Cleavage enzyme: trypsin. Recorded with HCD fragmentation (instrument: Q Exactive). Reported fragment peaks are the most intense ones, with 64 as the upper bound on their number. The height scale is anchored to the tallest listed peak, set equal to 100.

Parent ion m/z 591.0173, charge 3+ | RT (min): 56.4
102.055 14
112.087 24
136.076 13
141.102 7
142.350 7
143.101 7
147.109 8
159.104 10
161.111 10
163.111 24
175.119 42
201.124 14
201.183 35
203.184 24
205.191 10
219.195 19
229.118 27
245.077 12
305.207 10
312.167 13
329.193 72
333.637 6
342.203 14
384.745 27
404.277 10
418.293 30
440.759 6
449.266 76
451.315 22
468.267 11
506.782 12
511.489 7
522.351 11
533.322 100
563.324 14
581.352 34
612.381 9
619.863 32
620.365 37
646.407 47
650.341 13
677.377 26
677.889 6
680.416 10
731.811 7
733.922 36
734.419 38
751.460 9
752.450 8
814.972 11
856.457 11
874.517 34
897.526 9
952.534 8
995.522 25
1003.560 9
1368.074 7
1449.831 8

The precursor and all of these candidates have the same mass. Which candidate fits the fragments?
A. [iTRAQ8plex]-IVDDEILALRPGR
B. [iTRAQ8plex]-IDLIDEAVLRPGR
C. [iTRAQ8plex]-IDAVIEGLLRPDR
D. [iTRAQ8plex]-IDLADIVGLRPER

Answer: B
Matches (b and y ions) = 4 for A, 14 for B, 5 for C and 7 for D.

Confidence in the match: very high, 99%
Fragment matches:
- imm(E), 102.06
- imm(R-NH3), 112.09
- y1, 175.12
- internal DL-CO, 201.12
- internal DL, 229.12
- internal DE, 245.08
- y3-NH3, 312.17
- y3, 329.19
- internal DLI, 342.20
- y7^2+, 384.75
- b1, 418.29
- y8^2+, 449.27
- y4-NH3, 468.27
- y9^2+, 506.78
- b2, 533.32
- y10^2+, 563.32
- y5-NH3, 581.35
- y11^2+, 619.86
- y11^2+ M+1, 620.37
- b3, 646.41
- y12^2+, 677.38
- y6-NH3, 680.42
- y7-NH3, 751.46
- b5, 874.52
- y8, 897.53
- y9-NH3, 995.52
- b6, 1003.56